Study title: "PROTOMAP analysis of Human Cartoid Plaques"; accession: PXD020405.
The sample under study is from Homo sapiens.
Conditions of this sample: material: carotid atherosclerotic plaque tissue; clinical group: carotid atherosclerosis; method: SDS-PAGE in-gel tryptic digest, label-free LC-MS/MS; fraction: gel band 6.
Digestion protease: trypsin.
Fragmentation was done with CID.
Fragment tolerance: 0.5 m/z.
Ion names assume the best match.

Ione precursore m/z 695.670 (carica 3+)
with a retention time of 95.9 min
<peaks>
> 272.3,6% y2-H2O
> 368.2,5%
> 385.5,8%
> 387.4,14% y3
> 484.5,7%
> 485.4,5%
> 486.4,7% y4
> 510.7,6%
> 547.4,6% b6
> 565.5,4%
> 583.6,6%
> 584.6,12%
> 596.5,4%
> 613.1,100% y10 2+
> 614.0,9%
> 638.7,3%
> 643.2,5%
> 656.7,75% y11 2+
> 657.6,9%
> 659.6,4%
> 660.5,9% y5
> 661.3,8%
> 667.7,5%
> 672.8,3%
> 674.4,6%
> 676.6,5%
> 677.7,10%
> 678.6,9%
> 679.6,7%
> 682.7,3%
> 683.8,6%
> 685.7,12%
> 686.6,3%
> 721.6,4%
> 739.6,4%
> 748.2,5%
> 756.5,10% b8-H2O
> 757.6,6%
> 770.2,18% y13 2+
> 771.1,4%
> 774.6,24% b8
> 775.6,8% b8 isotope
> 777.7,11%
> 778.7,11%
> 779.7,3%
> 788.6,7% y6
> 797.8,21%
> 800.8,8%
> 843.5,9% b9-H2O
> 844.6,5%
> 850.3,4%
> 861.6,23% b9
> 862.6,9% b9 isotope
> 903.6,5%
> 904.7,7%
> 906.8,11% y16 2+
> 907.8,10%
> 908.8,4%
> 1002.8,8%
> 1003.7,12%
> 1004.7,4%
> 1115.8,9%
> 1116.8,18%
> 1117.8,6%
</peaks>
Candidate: SEGSSVNLSPPLEQC(+71.04)VPDR 90%
Modifications: propionamide on C15
Formula: C86H141N25O33S
Monoisotopic mass: 2083.9844 Da
Explained intensity: 50%
Bond coverage: 8 of 18
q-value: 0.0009
Species: Homo sapiens
Order not shown by the fragments: S1-G3, S4-V6, N7-L8, P10-E13, P17-R19